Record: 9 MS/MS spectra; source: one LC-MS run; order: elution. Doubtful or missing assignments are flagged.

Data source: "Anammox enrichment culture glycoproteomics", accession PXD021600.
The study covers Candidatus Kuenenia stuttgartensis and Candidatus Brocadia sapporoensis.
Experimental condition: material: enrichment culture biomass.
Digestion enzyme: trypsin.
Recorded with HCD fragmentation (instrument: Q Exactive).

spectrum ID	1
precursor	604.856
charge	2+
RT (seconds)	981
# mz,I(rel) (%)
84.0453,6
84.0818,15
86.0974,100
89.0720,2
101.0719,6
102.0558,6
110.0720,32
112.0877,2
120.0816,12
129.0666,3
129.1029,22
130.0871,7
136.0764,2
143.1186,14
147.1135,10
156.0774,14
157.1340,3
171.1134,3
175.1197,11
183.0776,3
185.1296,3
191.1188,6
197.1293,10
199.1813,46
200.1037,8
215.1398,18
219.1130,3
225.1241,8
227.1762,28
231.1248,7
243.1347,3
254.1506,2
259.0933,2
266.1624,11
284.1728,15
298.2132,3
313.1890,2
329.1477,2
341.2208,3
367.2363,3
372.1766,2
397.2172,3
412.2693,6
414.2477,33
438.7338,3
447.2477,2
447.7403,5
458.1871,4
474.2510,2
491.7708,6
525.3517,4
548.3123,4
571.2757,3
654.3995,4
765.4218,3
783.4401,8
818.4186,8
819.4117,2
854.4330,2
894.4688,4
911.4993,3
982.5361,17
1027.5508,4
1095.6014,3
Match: ILAQEELKHK (99%)
Precursor neutral mass: 1207.697 Da
Interpreted peaks: 147.1135 = y1, 284.1728 = y2, 412.2693 = y3, 525.3517 = y4, 654.3995 = y5, 783.4401 = y6, 911.4993 = y7, 982.5361 = y8, 491.7708 = y8++, 548.3123 = y9++, 227.1762 = b2, 298.2132 = b3, 129.1029 = y1-H2O, 130.0871 = y1-NH3, 266.1624 = y2-H2O, 765.4218 = y6-H2O, 894.4688 = y7-NH3, 447.2477 = y7-H2O++, 447.7403 = y7-NH3++, 199.1813 = a2, 157.1340 = int(LA-CO), 185.1296 = int(LA), 200.1037 = int(AQ), 215.1398 = int(EL-CO), 225.1241 = int(EL-H2O), 243.1347 = int(EL), 259.0933 = int(EE), 313.1890 = int(LAQ), 329.1477 = int(AQE), 372.1766 = int(EEL), 458.1871 = int(AQEE), 84.0453 = imm E-H2O, 84.0818 = imm K-NH3, 86.0974 = imm L/I, 101.0719 = imm Q, 102.0558 = imm E, 110.0720 = imm H

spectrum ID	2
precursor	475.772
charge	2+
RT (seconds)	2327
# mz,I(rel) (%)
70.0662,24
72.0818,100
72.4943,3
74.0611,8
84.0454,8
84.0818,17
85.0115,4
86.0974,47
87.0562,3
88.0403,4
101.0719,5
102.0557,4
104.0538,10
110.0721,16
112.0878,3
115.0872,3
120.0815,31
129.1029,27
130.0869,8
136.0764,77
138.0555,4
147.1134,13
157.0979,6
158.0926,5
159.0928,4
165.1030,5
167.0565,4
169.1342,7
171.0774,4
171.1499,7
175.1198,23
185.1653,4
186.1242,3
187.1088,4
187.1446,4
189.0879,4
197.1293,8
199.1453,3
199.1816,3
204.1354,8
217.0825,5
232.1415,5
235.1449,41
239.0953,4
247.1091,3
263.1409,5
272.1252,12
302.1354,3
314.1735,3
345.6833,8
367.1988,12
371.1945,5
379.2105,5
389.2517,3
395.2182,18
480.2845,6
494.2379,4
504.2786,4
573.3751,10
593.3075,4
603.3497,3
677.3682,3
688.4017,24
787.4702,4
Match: YVDSVVIR (75%) or VGDVVLYGK at M+1 (10%) or other (15%)
Precursor neutral mass: 949.529 Da
Interpreted peaks under the best match: 175.1198 = y1, 573.3751 = y5, 688.4017 = y6, 787.4702 = y7, 263.1409 = b2, 158.0926 = y1-NH3, 235.1449 = a2, 171.1499 = int(VV-CO), 187.1088 = int(SV), 199.1453 = int(VV), 302.1354 = int(VDS), 72.0818 = imm V, 86.0974 = imm L/I, 88.0403 = imm D, 112.0878 = imm R-NH3, 136.0764 = imm Y

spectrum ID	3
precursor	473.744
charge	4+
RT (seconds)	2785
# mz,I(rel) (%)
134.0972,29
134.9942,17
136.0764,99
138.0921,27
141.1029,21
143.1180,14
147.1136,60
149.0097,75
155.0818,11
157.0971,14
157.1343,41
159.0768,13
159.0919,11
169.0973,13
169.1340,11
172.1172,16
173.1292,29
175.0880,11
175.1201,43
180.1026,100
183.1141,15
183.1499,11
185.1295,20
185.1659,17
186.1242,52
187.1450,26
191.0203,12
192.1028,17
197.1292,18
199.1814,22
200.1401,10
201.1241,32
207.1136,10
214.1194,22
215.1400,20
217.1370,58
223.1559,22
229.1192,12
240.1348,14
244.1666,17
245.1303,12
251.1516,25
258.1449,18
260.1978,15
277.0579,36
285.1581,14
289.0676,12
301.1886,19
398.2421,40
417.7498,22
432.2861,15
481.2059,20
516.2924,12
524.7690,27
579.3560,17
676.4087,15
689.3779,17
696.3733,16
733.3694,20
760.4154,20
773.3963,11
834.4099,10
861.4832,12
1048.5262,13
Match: HLDDHHKDAFPFATLK (90%)
Precursor neutral mass: 1890.947 Da
Interpreted peaks: 147.1136 = y1, 260.1978 = y2, 432.2861 = y4, 579.3560 = y5, 676.4087 = y6, 251.1516 = b2, 481.2059 = b4, 223.1559 = a2

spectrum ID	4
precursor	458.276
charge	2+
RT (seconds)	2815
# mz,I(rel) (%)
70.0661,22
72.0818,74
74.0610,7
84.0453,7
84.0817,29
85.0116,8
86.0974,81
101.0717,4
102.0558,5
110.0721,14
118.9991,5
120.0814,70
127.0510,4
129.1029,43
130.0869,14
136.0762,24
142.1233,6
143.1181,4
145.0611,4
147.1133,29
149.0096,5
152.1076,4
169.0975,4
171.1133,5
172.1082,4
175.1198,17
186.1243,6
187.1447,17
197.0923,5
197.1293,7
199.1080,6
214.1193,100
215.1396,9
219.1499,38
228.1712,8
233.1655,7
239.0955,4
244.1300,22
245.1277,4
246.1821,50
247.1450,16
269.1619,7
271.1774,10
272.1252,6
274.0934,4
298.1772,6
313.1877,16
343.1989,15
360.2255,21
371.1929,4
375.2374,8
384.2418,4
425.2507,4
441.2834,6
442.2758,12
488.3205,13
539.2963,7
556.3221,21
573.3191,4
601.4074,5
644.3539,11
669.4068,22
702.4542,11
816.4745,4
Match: VFINGPLR (99%)
Precursor neutral mass: 914.537 Da
Interpreted peaks: 175.1198 = y1, 442.2758 = y4, 556.3221 = y5, 669.4068 = y6, 816.4745 = y7, 247.1450 = b2, 360.2255 = b3, 271.1774 = y2-NH3, 425.2507 = y4-NH3, 539.2963 = y5-NH3, 219.1499 = a2, 70.0661 = imm P, 72.0818 = imm V, 86.0974 = imm L/I, 120.0814 = imm F
Likely interfering peptide: LTTLIISR (2+), giving 215.1396 = b2, 375.2374 = y3, 488.3205 = y4, 601.4074 = y5, 702.4542 = y6

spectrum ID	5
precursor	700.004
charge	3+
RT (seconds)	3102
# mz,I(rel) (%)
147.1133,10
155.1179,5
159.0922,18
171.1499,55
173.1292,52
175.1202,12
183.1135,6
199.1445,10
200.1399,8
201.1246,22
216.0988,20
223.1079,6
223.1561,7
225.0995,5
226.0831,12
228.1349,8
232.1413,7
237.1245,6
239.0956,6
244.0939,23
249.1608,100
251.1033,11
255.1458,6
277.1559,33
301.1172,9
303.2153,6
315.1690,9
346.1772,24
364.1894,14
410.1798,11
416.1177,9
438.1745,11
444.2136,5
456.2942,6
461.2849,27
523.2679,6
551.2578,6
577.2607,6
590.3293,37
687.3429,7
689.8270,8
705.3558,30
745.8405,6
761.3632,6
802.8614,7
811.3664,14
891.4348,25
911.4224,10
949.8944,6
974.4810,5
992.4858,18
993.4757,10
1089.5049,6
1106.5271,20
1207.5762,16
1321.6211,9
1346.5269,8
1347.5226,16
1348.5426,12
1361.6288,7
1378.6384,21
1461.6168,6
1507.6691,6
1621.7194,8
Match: IYSINEGNTNTWDEGTRK (99%)
Precursor neutral mass: 2096.990 Da
Interpreted peaks: 147.1133 = y1, 303.2153 = y2, 461.2849 = y4, 590.3293 = y5, 705.3558 = y6, 1321.6211 = y11, 1378.6384 = y12, 689.8270 = y12++, 1507.6691 = y13, 1621.7194 = y14, 811.3664 = y14++, 911.4224 = y16++, 277.1559 = b2, 364.1894 = b3, 891.4348 = b8, 992.4858 = b9, 1106.5271 = b10, 1207.5762 = b11, 687.3429 = y6-H2O, 974.4810 = y8-H2O, 1361.6288 = y12-NH3, 745.8405 = y13-NH3++, 802.8614 = y14-NH3++, 346.1772 = b3-H2O, 1089.5049 = b10-NH3, 249.1608 = a2, 173.1292 = int(SI-CO), 183.1135 = int(SI-H2O), 200.1399 = int(IN-CO), 201.1246 = int(SI), 216.0988 = int(NT), 223.1079 = int(YS-CO), 226.0831 = int(NE-H2O), 228.1349 = int(IN), 244.0939 = int(NE), 251.1033 = int(YS), 301.1172 = int(NEG), 315.1690 = int(SIN), 444.2136 = int(SINE), 159.0922 = imm W

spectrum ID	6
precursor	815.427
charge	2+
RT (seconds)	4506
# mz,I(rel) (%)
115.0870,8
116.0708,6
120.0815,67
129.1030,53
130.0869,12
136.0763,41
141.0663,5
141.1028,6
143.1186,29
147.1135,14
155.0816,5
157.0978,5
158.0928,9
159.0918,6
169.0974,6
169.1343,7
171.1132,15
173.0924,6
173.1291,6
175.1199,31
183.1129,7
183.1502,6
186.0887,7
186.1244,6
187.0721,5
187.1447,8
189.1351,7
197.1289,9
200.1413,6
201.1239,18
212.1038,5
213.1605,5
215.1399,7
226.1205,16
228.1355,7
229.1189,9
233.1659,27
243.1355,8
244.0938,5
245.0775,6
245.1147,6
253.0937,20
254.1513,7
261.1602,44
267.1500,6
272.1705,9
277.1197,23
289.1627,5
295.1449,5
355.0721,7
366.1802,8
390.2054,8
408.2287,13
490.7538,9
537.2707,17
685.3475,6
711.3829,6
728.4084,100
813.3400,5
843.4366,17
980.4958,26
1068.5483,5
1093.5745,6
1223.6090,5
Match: LFFEIHDPTQINR (99%)
Precursor neutral mass: 1628.839 Da
Interpreted peaks: 175.1199 = y1, 289.1627 = y2, 728.4084 = y6, 843.4366 = y7, 980.4958 = y8, 490.7538 = y8++, 1093.5745 = y9, 685.3475 = y11++, 261.1602 = b2, 408.2287 = b3, 537.2707 = b4, 158.0928 = y1-NH3, 711.3829 = y6-NH3, 233.1659 = a2, 200.1413 = int(IN-CO), 215.1399 = int(EI-CO), 228.1355 = int(IN), 243.1355 = int(EI), 253.0937 = int(HD), 267.1500 = int(FF-CO), 277.1197 = int(FE), 295.1449 = int(FF), 366.1802 = int(IHD), 390.2054 = int(FEI), 120.0815 = imm F

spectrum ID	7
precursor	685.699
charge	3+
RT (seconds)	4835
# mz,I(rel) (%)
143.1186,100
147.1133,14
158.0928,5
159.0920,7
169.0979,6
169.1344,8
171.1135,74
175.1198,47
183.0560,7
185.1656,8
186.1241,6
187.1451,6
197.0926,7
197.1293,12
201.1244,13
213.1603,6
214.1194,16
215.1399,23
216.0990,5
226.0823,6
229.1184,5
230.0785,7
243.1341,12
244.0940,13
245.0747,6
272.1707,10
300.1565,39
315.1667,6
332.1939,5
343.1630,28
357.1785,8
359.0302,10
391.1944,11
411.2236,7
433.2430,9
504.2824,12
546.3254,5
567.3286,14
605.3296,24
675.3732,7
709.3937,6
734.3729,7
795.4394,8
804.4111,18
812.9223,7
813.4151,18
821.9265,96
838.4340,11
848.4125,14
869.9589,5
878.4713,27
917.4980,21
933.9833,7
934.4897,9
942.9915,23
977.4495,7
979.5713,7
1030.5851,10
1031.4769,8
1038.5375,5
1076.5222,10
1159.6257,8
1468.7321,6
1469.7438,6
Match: GLELPVRVDVENETLTDR (99%)
Precursor neutral mass: 2054.075 Da
Interpreted peaks: 175.1198 = y1, 391.1944 = y3, 504.2824 = y4, 605.3296 = y5, 734.3729 = y6, 848.4125 = y7, 977.4495 = y8, 1076.5222 = y9, 821.9265 = y14++, 878.4713 = y15++, 942.9915 = y16++, 171.1135 = b2, 300.1565 = b3, 979.5713 = b9, 158.0928 = y1-NH3, 812.9223 = y14-H2O++, 813.4151 = y14-NH3++, 869.9589 = y15-NH3++, 933.9833 = y16-H2O++, 934.4897 = y16-NH3++, 143.1186 = a2, 169.1344 = int(PV-CO), 187.1451 = int(TL-CO), 197.1293 = int(PV), 201.1244 = int(VE-CO), 215.1399 = int(TL), 216.0990 = int(EN-CO), 226.0823 = int(EN-H2O), 229.1184 = int(VE), 243.1341 = int(LE), 244.0940 = int(EN), 343.1630 = int(VEN), 567.3286 = int(PVRVD)

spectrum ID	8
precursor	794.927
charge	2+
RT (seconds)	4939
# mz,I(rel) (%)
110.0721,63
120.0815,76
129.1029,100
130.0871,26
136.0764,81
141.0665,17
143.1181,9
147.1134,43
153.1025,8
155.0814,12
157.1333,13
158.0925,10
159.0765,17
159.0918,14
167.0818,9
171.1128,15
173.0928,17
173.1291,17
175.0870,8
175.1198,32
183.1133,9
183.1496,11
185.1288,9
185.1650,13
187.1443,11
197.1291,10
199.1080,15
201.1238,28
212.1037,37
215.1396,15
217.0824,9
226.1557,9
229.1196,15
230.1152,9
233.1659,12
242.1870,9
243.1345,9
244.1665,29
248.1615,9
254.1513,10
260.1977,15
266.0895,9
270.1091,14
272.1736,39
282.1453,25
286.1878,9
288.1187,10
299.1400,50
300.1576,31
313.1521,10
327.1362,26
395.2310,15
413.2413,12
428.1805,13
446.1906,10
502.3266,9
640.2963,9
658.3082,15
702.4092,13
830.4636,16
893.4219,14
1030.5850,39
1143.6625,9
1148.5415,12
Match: GTATDISIQAEEILK (99%)
Precursor neutral mass: 1587.839 Da
Interpreted peaks: 147.1134 = y1, 260.1977 = y2, 502.3266 = y4, 702.4092 = y6, 830.4636 = y7, 1030.5850 = y9, 1143.6625 = y10, 159.0765 = b2, 230.1152 = b3, 446.1906 = b5, 129.1029 = y1-H2O, 130.0871 = y1-NH3, 242.1870 = y2-H2O, 141.0665 = b2-H2O, 212.1037 = b3-H2O, 313.1521 = b4-H2O, 428.1805 = b5-H2O, 270.1091 = int(ATD-H2O), 288.1187 = int(ATD)

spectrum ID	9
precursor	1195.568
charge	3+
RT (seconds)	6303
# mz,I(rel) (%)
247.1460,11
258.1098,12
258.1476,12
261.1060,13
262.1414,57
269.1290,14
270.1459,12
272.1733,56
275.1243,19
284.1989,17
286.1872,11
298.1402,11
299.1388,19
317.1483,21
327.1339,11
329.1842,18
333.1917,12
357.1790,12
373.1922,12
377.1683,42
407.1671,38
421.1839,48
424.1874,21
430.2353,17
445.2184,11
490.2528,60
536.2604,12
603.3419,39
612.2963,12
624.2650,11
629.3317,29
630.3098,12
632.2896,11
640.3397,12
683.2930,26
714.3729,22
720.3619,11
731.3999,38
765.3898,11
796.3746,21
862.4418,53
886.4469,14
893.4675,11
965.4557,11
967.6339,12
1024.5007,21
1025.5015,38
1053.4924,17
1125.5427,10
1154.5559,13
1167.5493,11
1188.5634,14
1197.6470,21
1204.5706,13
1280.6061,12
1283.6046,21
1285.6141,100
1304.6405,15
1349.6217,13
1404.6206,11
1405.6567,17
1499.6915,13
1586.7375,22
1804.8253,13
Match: GIIGYQYVESDGSTVTSQLSDVPYYMQILDDK (90%)
Precursor neutral mass: 3583.682 Da
Interpreted peaks: 262.1414 = y2, 377.1683 = y3, 490.2528 = y4, 603.3419 = y5, 731.3999 = y6, 862.4418 = y7, 1025.5015 = y8, 1188.5634 = y9, 1285.6141 = y10, 1499.6915 = y12, 1586.7375 = y13, 284.1989 = b3, 714.3729 = y6-NH3, 299.1388 = int(TSQ-H2O), 317.1483 = int(TSQ), 329.1842 = int(SQL), 373.1922 = int(MQI), 424.1874 = int(PYY), 683.2930 = int(PYYMQ), 796.3746 = int(PYYMQI)